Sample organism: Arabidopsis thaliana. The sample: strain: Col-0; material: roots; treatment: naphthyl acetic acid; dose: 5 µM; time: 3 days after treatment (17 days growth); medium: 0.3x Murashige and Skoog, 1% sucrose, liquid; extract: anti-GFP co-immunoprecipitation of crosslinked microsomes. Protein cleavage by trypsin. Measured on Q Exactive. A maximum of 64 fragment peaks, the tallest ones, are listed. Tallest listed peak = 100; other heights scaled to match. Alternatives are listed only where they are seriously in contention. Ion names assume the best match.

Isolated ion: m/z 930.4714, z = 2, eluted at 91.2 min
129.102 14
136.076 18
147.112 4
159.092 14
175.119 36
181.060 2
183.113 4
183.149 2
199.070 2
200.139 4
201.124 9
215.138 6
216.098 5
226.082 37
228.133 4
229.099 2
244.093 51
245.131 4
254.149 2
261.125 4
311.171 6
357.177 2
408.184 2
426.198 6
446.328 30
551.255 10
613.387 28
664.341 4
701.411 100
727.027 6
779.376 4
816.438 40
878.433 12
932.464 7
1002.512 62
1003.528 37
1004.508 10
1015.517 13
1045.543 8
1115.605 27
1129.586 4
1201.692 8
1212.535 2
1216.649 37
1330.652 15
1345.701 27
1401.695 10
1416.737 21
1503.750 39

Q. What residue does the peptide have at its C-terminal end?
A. Arginine (R).

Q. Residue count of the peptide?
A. Length: 16 residues.

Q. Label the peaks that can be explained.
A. 159.092: imm(W); 175.119: y1; 183.113: IS-H2O internal; 200.139: NI-CO internal; 201.124: IS internal; 215.138: TL internal; 216.098: a2; 226.082: b2-H2O; 228.133: NI internal; 244.093: b2; 357.177: b3; 426.198: b4-H2O; 664.341: y11-H2O²⁺; 701.411: y6; 816.438: y7; 1002.512: y8; 1115.605: y9; 1216.649: y10; 1345.701: y11; 1416.737: y12; 1503.750: y13

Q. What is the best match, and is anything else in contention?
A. ENISAETLWDGGWLLR
Certainty: firm

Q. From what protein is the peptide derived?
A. Protein TRANSPARENT TESTA 9 (TT9, Q8W4P9), residues 530 to 545; it is shared, with other genes numbering 4.

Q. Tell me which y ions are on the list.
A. y1, y6, y7, y8, y9, y10, y11, y12 and y13.

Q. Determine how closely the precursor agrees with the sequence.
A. The error is +3.7 ppm, given a calculated m/z of 930.4680.

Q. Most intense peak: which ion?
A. The ion y6 gives the peak at m/z 701.411; it corresponds to the last 6 residues (GGWLLR), charge 1+.